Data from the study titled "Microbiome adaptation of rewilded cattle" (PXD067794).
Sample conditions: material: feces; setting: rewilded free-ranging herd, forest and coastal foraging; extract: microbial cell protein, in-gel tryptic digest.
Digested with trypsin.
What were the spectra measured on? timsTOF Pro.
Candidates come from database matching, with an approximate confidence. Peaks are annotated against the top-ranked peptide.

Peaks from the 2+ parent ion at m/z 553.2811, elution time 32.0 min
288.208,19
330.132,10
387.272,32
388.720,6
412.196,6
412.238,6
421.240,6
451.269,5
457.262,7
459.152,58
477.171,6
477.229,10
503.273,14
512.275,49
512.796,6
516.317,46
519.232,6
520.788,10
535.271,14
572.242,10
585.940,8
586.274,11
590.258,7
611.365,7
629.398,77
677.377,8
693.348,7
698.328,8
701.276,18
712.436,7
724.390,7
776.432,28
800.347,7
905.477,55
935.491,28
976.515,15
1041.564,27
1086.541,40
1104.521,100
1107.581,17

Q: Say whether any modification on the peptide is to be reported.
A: Yes. What should be reported: oxidation on M4.

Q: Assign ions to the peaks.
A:
288.208 y2
330.132 b3
387.272 y3
388.720 y6²⁺
459.152 b4-H2O
477.171 b4
516.317 y4
572.242 b5-H2O
590.258 b5
629.398 y5
701.276 b6-H2O
712.436 y6-CH4SO
776.432 y6
800.347 b7-H2O
905.477 y7
976.515 y8

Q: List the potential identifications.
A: EAEM(ox)LEVLR (confidence 99%)

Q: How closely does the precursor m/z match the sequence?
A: Theory gives m/z 553.2815; the error is then -0.8 ppm.